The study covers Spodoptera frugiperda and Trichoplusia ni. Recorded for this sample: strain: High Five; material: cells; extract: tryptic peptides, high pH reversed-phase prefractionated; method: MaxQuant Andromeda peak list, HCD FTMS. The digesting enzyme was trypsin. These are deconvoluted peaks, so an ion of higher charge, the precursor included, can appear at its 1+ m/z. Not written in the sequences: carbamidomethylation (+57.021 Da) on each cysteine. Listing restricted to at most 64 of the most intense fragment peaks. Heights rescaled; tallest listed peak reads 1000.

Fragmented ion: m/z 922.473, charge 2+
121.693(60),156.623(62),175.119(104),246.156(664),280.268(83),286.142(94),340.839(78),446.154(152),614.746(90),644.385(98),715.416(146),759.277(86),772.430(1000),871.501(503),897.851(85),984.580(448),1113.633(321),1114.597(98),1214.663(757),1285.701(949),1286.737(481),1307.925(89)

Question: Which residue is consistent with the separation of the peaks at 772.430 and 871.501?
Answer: The interval measures 99.071 and matches valine (V), residue mass 99.068.

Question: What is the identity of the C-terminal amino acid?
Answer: R = arginine.

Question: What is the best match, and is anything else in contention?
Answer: DSADGIATELVGAGLLDAR - 99%

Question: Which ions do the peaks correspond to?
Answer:
- y8, 772.430
- y13, 1285.701
- y12, 1214.663
- y2, 246.156
- y9, 871.501
- y10, 984.580
- y11, 1113.633
- b5, 446.154
- y7, 715.416
- y1, 175.119
- y6, 644.385
- internal DGI, 286.142

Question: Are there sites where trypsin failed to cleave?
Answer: No.

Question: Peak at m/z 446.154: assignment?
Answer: The signal at m/z 446.154 corresponds to b5, namely the first 5 residues (DSADG), charge 1+.